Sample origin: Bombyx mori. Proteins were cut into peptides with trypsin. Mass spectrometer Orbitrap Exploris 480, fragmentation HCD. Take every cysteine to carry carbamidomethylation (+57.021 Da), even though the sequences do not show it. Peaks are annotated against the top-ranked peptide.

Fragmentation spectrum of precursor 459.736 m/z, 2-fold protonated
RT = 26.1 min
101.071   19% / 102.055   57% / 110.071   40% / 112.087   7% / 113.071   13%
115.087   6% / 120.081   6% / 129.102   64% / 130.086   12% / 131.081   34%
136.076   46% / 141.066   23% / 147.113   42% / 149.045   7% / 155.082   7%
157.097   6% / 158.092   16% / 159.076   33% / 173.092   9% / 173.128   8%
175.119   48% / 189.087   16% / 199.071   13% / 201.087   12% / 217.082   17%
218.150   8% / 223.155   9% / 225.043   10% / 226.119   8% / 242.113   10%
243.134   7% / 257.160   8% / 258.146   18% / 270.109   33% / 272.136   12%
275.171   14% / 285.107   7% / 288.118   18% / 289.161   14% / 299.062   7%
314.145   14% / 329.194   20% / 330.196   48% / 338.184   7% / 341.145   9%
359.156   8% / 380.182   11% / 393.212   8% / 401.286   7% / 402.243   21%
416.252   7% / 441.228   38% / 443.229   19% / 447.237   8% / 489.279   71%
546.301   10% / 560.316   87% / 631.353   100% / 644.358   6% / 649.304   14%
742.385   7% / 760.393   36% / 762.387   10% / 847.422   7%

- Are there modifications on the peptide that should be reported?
  No, none to report.

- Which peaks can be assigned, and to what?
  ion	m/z
y1 +R	175.119
y2 +N	289.161
y3 +L	402.243
y4 +S	489.279
y5 +A	560.316
y6 +A	631.353
y7 +E	760.393
y8 +S	847.422
b2 +AS	159.076
b3 +E	288.118
b4 +A	359.156
y1-NH3	158.092
y2-NH3	272.136
y7-H2O	742.385
b2-H2O	141.066
b3-H2O	270.109
b4-H2O	341.145
a2	131.081
int(EA-CO)	173.092
int(SE-CO)	189.087
int(SE-H2O)	199.071
int(EA)	201.087
int(SE)	217.082
imm(E)	102.055
imm(R-NH3)	112.087

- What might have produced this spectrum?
  1. ASEAASLNR 0.99

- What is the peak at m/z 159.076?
  The ion at m/z 159.076 is b2, corresponding to the first 2 residues (AS), charge 1+.

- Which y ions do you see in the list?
  y1, y2, y3, y4, y5, y6, y7 and y8.

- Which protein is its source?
  ZZ-type domain-containing protein (101736823, A0A8R2AUG6), residues 299 to 307; it is shared, with other genes numbering 1.

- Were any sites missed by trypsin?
  Missed sites: 0.